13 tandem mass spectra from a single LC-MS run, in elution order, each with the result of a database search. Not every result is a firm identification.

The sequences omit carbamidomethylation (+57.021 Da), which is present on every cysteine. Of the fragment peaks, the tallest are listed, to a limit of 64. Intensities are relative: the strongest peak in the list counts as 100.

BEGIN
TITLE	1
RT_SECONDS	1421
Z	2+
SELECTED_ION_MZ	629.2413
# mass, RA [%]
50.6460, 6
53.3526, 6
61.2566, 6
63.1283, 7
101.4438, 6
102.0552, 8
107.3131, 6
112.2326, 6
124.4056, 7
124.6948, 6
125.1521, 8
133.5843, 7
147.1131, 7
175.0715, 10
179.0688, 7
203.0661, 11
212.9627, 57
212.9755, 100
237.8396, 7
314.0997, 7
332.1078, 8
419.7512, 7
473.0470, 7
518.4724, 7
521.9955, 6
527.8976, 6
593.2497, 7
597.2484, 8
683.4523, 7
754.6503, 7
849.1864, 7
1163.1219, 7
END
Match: DSEEEADYGDK (good, 90%)
Bond coverage: 4 of 10; Precursor neutral mass: 1256.468 Da
Interpreted peaks: y1 147.11, y5 597.25, b2 203.07, b3 332.11, b3-H2O 314.10, a2 175.07, immonium E 102.06

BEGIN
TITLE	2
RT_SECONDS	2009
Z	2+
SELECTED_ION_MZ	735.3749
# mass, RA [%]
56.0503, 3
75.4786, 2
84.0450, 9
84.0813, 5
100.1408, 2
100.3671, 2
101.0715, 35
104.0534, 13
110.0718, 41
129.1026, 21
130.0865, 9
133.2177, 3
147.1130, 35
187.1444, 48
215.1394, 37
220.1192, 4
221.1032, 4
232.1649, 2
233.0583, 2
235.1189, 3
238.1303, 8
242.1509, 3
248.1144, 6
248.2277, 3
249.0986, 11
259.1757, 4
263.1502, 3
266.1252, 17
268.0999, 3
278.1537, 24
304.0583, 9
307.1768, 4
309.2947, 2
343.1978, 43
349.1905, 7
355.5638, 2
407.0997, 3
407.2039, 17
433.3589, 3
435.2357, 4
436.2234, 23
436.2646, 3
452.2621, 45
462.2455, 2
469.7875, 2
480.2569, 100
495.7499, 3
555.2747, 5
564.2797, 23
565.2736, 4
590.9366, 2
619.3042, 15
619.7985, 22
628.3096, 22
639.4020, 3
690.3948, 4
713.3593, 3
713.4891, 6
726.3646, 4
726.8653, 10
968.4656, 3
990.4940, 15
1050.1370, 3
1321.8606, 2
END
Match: TIQHPLNTESAMK (firm, 99%)
Bond coverage: 8 of 12; Precursor neutral mass: 1468.735 Da
Interpreted peaks: y1 147.11, y2 278.15, y3 349.19, y4 436.22, y9 990.49, y9(2+) 495.75, y10(2+) 564.28, y11(2+) 628.31, b2 215.14, b3 343.20, b4 480.26, b6 690.39, y1-H2O 129.10, y1-NH3 130.09, y10-H2O(2+) 555.27, y11-H2O(2+) 619.30, y11-NH3(2+) 619.80, b4-H2O 462.25, a2 187.14, a4 452.26, p-H2O(2+) 726.36, p-NH3(2+) 726.87, int HP 235.12, int QH-CO 238.13, int IQ 242.15, int QH 266.13, immonium E-H2O 84.05, immonium K-NH3 84.08, immonium Q 101.07, immonium M 104.05, immonium H 110.07

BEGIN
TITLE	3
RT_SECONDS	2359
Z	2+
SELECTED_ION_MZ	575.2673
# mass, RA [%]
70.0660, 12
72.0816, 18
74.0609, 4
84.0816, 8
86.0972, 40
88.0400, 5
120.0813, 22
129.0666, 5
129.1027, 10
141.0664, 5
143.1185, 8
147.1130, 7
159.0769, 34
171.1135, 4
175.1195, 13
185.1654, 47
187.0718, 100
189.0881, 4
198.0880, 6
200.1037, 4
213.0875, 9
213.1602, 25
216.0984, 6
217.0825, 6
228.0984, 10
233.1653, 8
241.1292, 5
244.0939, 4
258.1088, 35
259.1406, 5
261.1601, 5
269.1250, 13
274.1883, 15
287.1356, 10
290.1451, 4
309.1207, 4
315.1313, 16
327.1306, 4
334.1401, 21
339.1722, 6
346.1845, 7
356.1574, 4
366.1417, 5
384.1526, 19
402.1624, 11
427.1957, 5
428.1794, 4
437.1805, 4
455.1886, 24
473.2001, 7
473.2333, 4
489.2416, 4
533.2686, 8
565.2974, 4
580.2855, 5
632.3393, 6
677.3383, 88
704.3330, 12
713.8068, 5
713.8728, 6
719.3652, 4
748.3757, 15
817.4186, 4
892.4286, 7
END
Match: DAAGSAPSFGNR (firm, 99%)
Bond coverage: 8 of 11; Precursor neutral mass: 1148.520 Da
Interpreted peaks: y1 175.12, y3 346.18, y5 580.29, y6 677.34, y6(2+) 339.17, y7 748.38, y9 892.43, b2 187.07, b3 258.11, b4 315.13, b5 402.16, b6 473.20, y10-H2O(2+) 473.23, b5-H2O 384.15, b6-H2O 455.19, a1 88.04, a2 159.08, a4 287.14, int AG 129.07, int AGS-H2O 198.09, int AAG 200.10, int AGS 216.10, immonium P 70.07, immonium F 120.08
Likely also present: GEFLQSQADR/2 at m/z 575.78, with y2 290.15, b3 334.14, y4 489.24, y6 704.33, y7 817.42

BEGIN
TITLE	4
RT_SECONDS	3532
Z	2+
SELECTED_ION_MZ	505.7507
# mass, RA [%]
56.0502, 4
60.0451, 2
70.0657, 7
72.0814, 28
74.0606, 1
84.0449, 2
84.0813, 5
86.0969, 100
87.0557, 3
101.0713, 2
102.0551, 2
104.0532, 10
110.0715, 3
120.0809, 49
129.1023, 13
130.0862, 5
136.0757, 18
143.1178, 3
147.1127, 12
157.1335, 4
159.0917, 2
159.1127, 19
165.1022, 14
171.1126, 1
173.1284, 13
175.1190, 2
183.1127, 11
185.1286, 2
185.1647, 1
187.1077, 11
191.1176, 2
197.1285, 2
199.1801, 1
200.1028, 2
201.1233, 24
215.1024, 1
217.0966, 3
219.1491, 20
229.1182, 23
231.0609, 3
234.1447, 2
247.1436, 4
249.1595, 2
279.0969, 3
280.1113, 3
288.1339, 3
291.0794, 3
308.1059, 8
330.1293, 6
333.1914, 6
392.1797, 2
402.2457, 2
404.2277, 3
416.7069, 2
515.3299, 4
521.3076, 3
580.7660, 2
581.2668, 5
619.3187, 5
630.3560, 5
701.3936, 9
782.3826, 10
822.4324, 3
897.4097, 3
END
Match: LDYNTAWK (firm, 99%)
Bond coverage: 6 of 7; Precursor neutral mass: 1009.487 Da
Interpreted peaks: y1 147.11, y2 333.19, y3 404.23, y5 619.32, y6 782.38, y7 897.41, b2 229.12, b3 392.18, y1-H2O 129.10, y1-NH3 130.09, a2 201.12, int DY 279.10, immonium T 74.06, immonium K-NH3 84.08, immonium L/I 86.10, immonium N 87.06, immonium Y 136.08, immonium W 159.09

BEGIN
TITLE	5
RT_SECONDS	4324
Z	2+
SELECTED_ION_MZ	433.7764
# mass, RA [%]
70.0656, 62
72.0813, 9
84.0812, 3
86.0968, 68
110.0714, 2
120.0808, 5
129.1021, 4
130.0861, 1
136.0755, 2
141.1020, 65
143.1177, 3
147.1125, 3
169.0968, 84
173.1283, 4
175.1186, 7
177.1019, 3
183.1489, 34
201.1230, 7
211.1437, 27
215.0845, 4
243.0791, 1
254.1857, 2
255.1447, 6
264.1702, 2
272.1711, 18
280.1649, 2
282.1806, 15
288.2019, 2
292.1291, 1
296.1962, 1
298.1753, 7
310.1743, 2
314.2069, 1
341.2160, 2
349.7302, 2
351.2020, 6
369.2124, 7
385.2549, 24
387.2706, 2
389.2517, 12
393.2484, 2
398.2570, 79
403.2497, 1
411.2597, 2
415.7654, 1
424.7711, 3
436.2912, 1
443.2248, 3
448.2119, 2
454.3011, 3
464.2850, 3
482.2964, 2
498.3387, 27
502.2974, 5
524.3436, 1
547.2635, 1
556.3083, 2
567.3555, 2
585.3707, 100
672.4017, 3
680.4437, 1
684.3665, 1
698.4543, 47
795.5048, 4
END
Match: APLSLLPR (firm, 99%)
Bond coverage: 7 of 7; Precursor neutral mass: 865.538 Da
Interpreted peaks: y1 175.12, y2 272.17, y3 385.25, y4 498.34, y5 585.37, y6 698.45, y6(2+) 349.73, y7 795.50, y7(2+) 398.26, b2 169.10, b3 282.18, b4 369.21, b5 482.30, y2-NH3 255.14, y5-H2O 567.36, y6-H2O 680.44, y6-NH3(2+) 341.22, y7-H2O(2+) 389.25, b3-H2O 264.17, b4-H2O 351.20, b5-H2O 464.29, a2 141.10, a3 254.19, a5 454.30, p-H2O(2+) 424.77, int LS-CO 173.13, int PL-CO 183.15, int LS 201.12, int PL 211.14, int PLS-H2O 280.16, int LSL-H2O 296.20, int PLS 298.18, int LSL 314.21, int PLSL 411.26, int PLSLL 524.34, immonium P 70.07, immonium L/I 86.10

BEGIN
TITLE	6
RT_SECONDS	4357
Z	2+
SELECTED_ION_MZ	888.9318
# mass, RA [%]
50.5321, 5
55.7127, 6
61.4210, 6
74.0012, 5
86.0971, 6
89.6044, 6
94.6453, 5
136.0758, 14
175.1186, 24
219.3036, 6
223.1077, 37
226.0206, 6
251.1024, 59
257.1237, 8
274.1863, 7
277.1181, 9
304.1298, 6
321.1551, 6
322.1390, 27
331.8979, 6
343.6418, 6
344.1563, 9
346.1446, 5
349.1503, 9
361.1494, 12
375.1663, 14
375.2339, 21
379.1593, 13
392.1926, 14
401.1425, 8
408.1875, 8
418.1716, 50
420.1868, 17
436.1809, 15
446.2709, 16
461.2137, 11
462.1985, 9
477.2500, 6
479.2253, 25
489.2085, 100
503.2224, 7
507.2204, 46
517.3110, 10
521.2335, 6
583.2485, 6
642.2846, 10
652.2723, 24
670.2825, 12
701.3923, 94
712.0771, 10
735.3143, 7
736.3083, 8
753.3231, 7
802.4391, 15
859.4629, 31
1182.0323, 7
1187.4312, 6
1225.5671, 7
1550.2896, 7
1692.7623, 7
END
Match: SYAGGAYTFGTPSAATVR (firm, 99%)
Bond coverage: 14 of 17; Precursor neutral mass: 1775.849 Da
Interpreted peaks: y1 175.12, y2 274.19, y3 375.23, y4 446.27, y5 517.31, y7 701.39, y8 802.44, y9 859.46, b2 251.10, b3 322.14, b4 379.16, b5 436.18, b6 507.22, b7 670.28, b3-H2O 304.13, b4-H2O 361.15, b5-H2O 418.17, b6-H2O 489.21, b7-H2O 652.27, b8-H2O 753.32, a2 223.11, a5 408.19, a6 479.23, a7 642.28, int AGGA 257.12, int YAGG 349.15, immonium Y 136.08

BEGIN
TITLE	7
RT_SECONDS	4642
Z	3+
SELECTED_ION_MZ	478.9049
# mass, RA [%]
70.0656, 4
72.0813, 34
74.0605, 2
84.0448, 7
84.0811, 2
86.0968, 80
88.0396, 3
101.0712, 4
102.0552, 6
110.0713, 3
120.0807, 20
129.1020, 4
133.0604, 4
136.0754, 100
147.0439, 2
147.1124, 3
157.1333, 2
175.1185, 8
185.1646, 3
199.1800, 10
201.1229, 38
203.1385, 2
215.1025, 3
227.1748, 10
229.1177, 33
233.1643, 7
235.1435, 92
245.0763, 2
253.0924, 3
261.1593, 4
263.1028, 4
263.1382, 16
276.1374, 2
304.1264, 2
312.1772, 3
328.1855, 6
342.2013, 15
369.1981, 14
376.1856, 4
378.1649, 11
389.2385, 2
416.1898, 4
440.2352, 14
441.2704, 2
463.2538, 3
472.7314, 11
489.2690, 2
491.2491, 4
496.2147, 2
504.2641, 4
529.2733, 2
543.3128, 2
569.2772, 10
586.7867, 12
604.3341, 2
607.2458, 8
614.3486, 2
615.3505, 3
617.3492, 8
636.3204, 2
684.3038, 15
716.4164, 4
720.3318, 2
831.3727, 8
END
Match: YVDILFDEAGHR (firm, 99%)
Bond coverage: 11 of 11; Precursor neutral mass: 1433.693 Da
Interpreted peaks: y1 175.12, y2 312.18, y3 369.20, y4 440.24, y5 569.28, y6 684.30, y7 831.37, y7(2+) 416.19, y8(2+) 472.73, y9(2+) 529.27, y10(2+) 586.79, y11(2+) 636.32, b2 263.14, b3 378.16, b4 491.25, b5 604.33, y5-H2O(2+) 276.14, a2 235.14, a4 463.25, int IL-CO 199.18, int DI-CO 201.12, int VD 215.10, int IL 227.17, int DI 229.12, int LF-CO 233.16, int DE 245.08, int LF 261.16, int FD 263.10, int VDI 328.19, int DIL 342.20, int LFD 376.19, int VDIL 441.27, int DILF 489.27, immonium V 72.08, immonium E-H2O 84.04, immonium L/I 86.10, immonium D 88.04, immonium E 102.06, immonium H 110.07, immonium F 120.08, immonium Y 136.08
Likely also present: HDPEQLVIDLEK/3 at m/z 479.25, with y1 147.11, b2 253.09, y3 389.24, y4 504.26, b5 607.25, y5 617.35, y6 716.42, b6 720.33

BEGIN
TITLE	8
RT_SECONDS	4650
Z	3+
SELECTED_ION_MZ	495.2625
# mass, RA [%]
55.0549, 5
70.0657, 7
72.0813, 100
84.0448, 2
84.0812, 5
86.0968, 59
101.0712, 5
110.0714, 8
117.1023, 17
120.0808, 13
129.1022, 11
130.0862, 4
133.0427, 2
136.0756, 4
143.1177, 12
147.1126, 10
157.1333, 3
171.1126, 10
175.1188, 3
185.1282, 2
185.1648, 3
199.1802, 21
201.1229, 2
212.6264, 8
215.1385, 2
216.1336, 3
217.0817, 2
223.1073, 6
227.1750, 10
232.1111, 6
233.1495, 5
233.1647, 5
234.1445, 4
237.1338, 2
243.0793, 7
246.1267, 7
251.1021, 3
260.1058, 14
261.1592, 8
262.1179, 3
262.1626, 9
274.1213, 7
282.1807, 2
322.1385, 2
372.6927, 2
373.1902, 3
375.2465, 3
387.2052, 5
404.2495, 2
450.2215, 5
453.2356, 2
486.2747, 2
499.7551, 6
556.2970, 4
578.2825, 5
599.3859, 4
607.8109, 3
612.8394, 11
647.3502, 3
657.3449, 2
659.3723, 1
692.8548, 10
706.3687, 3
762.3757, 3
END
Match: VCLIVHDGWGLSK (firm, 99%)
Bond coverage: 10 of 12; Precursor neutral mass: 1482.766 Da
Interpreted peaks: y1 147.11, y2 234.14, y4 404.25, y6 647.35, y7 762.38, y8(2+) 450.22, y9(2+) 499.76, y10(2+) 556.30, y11(2+) 612.84, y12(2+) 692.85, b2 260.11, b3 373.19, b4 486.27, y1-H2O 129.10, y1-NH3 130.09, y2-H2O 216.13, a2 232.11, int GL-CO 143.12, int GL 171.11, int LI-CO 199.18, int LS 201.12, int LI 227.18, int VH 237.13, int CL-CO 246.13, int CL 274.12, int CLI 387.21, immonium V 72.08, immonium K-NH3 84.08, immonium L/I 86.10, immonium H 110.07, immonium C(cam) 133.04

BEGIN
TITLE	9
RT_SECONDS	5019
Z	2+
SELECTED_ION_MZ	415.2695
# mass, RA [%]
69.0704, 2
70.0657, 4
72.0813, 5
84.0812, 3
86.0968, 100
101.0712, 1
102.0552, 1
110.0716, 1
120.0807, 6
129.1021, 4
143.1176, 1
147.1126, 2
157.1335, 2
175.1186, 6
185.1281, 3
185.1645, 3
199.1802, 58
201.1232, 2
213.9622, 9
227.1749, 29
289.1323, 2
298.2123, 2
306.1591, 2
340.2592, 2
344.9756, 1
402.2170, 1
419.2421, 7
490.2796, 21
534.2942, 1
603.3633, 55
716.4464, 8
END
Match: ILLAIMR (firm, 99%)
Bond coverage: 6 of 6; Precursor neutral mass: 828.524 Da
Interpreted peaks: y1 175.12, y2 306.16, y3 419.24, y4 490.28, y5 603.36, y6 716.45, b2 227.17, b3 340.26, y2-NH3 289.13, y3-NH3 402.22, a2 199.18, int LA-CO 157.13, int LA 185.13, int LLA 298.21, immonium L/I 86.10

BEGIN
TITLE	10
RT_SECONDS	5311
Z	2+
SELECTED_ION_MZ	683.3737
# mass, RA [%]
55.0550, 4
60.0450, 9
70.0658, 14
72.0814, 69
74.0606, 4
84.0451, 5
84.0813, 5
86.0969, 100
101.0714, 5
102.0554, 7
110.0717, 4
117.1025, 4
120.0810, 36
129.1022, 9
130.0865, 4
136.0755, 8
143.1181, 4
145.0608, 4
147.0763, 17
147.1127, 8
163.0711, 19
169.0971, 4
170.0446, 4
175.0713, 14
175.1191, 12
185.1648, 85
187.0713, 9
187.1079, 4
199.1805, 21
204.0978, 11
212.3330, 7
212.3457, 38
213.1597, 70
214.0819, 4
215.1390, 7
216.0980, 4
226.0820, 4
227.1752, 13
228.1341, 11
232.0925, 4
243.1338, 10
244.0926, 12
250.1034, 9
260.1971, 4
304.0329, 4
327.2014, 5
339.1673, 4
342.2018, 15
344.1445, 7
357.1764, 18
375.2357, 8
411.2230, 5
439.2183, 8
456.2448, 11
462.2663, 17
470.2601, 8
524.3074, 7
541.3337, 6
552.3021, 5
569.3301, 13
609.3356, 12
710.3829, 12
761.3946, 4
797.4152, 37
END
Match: VLENLSTFSSLR (firm, 99%)
Bond coverage: 9 of 11; Precursor neutral mass: 1364.733 Da
Interpreted peaks: y1 175.12, y3 375.24, y4 462.27, y5 609.34, y6 710.38, y7 797.42, b2 213.16, b3 342.20, b4 456.24, b5 569.33, b4-NH3 439.22, b5-NH3 552.30, a2 185.16, a5 541.33, int SS-CO 147.08, int SS 175.07, int LE-CO 215.14, int EN-CO 216.10, int EN-H2O 226.08, int NL 228.13, int LE 243.13, int EN 244.09, int LEN-H2O 339.17, int LEN 357.18, int LENL 470.26, immonium S 60.05, immonium V 72.08, immonium T 74.06, immonium E-H2O 84.05, immonium L/I 86.10, immonium E 102.06, immonium F 120.08

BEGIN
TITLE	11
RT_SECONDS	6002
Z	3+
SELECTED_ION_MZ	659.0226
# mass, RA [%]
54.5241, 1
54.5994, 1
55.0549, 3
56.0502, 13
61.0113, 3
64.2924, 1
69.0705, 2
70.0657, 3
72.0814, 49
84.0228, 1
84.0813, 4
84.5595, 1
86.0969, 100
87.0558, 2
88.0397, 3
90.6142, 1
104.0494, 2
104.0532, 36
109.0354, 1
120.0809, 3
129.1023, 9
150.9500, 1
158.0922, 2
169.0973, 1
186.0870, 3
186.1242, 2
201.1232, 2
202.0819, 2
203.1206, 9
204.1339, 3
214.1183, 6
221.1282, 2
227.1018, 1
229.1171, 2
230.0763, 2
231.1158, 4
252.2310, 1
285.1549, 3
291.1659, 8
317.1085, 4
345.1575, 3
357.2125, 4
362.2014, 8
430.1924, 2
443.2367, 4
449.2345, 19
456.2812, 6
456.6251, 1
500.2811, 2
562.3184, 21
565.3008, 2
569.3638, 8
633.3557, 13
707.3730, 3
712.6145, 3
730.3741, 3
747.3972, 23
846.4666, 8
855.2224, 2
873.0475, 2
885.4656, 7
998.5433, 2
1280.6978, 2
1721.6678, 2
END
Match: KLDVLSNDIMVNALSASGK (firm, 99%)
Bond coverage: 13 of 18; Precursor neutral mass: 1974.046 Da
Interpreted peaks: y2 204.13, y3 291.17, y4 362.20, y5 449.23, y6 562.32, y7 633.36, y8 747.40, y9 846.47, b3 357.21, b4 456.28, b5 569.36, b8 885.47, b8(2+) 443.24, b9 998.54, b10(2+) 565.30, b13(2+) 707.37, y1-H2O 129.10, y2-H2O 186.12, y8-NH3 730.37, int NA-CO 158.09, int NA 186.09, int LS 201.12, int SN 202.08, int MV-CO 203.12, int VN 214.12, int LD 229.12, int ND 230.08, int MV 231.12, int VNA 285.15, int SND 317.11, int MVN 345.16, int LSND 430.19, immonium V 72.08, immonium K-NH3 84.08, immonium L/I 86.10, immonium N 87.06, immonium D 88.04, immonium M 104.05

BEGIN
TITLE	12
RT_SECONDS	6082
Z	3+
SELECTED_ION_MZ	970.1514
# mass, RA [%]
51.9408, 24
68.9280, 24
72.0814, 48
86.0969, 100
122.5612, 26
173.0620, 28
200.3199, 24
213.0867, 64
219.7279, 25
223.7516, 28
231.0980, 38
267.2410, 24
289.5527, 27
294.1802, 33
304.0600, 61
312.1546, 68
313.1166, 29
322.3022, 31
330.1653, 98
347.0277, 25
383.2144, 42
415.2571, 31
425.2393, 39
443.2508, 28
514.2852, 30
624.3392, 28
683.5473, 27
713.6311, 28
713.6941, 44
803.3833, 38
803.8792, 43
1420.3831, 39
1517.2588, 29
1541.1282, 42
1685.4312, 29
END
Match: ETVIAQNIAVYTPPVDLDDEAAAEHAR (tentative, 60%)
Precursor neutral mass: 2907.432 Da
Interpreted peaks: y3 383.21, y15(2+) 803.38, b2 231.10, b3 330.17, b4 443.25, b5 514.29, b2-H2O 213.09, b3-H2O 312.15, b4-H2O 425.24, b6-H2O 624.34, a4 415.26, int PPV 294.18, immonium V 72.08, immonium L/I 86.10, y15(2+) 13C 803.88

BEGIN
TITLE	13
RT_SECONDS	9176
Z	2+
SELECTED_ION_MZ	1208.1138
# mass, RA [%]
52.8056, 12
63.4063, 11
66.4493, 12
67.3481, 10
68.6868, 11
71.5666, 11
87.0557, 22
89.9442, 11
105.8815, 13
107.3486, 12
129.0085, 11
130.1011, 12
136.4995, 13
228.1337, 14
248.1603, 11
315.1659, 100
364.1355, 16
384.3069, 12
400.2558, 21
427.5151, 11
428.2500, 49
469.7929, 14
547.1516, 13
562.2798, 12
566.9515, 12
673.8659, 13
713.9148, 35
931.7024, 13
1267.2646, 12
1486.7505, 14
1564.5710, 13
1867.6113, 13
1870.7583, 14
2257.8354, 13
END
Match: SLNLPGDSWPAFVIQDLADQTK (tentative, 60%)
Precursor neutral mass: 2414.213 Da
Interpreted peaks: y2 248.16, y5 562.28, b3 315.17, b4 428.25, a4 400.26, immonium N 87.06

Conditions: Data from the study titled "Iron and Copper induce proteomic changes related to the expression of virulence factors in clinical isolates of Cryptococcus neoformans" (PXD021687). Source species: Cryptococcus neoformans VNI. The study asks how combined iron and copper exposure changes the cytoplasmic proteome of two clinical isolates of Cryptococcus neoformans var. grubii VNI with high and low pathogenicity. Each isolate was grown in minimal medium with or without 50 µM iron plus 500 µM copper, in four biological replicates, and the conditions were compared by label-free quantitative proteomics. Recorded for this sample: strain: clinical isolate 2807 (VNI); material: cytoplasmic protein extract of yeast cells; medium: minimal medium. The protease here was trypsin. The instrument used was Q Exactive HF.